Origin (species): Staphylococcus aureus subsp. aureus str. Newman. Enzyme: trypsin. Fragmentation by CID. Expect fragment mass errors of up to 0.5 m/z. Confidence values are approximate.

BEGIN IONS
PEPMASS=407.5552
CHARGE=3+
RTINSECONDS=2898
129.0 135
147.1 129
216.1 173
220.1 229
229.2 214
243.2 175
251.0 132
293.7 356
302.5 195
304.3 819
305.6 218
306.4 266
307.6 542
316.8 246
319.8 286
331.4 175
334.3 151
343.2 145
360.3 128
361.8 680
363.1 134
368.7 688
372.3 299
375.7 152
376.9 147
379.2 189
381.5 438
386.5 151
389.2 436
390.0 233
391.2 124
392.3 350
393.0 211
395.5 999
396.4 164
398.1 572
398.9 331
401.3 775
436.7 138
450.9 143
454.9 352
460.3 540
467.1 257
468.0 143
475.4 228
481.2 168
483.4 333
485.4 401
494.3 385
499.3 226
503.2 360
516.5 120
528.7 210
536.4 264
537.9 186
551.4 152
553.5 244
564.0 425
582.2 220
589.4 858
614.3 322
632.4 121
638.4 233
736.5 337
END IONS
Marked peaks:
y1 +K: 147.1
y3 +AL: 331.4
y4 +E: 460.3
y5 +E: 589.4
y6 +F: 736.5
y6^2+: 368.7
y9^2+ +APT: 503.2
b2 +SK: 216.1
b5 +APT: 485.4
b6 +F: 632.4
b6^2+: 316.8
b7^2+ +E: 381.5
b9^2+ +EA: 481.2
b10^2+ +L: 537.9
b5^2+ or y2-NH3: 243.2
Best hit: SKAPTFEEALK (firm)
Mods: none
Molecular formula: C55H89N13O18
Cleavages seen: 7 of 10
Measured neutral mass: 1219.644 Da